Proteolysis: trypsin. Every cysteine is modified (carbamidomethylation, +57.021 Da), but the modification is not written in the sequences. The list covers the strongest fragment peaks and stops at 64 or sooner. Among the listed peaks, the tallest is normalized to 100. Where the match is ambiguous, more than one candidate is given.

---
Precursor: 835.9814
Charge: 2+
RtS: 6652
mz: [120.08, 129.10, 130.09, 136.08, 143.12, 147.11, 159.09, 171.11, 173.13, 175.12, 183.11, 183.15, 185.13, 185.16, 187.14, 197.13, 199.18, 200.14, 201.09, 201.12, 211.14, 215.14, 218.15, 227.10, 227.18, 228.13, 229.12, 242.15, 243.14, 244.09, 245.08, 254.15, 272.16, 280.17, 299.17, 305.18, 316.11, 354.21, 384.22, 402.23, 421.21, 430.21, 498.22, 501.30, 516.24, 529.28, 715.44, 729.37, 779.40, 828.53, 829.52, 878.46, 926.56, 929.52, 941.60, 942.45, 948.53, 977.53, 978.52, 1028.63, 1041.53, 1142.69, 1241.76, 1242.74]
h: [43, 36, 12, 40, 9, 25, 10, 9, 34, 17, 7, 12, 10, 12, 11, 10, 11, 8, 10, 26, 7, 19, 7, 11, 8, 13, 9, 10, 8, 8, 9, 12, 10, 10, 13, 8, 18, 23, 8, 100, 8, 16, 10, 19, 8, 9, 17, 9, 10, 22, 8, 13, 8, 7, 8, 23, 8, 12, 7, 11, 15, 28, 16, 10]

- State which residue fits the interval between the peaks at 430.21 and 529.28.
  The gap is 99.07, which matches valine (V), residue mass 99.07.

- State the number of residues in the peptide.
  Length: 17 residues.

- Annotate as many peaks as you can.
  [(129.10, "y1-H2O"), (130.09, "y1-NH3"), (147.11, "y1"), (200.14, "y2-H2O"), (201.12, "y2-NH3"), (218.15, "y2"), (228.13, "internal-GLG"), (242.15, "b3"), (299.17, "b4"), (305.18, "y3"), (384.22, "y4-H2O"), (402.23, "y4"), (430.21, "b5"), (501.30, "y5"), (529.28, "b6"), (715.44, "y7"), (828.53, "y8"), (941.60, "y9"), (1028.63, "y10"), (1142.69, "y11"), (1241.76, "y12")]

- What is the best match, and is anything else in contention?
  1. AGLGMVNSILTLVPSAK | 99%

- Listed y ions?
  y1, y2, y3, y4, y5, y7, y8, y9, y10, y11 and y12.

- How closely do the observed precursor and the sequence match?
  The error is +2.7 ppm, given a calculated m/z of 835.9791.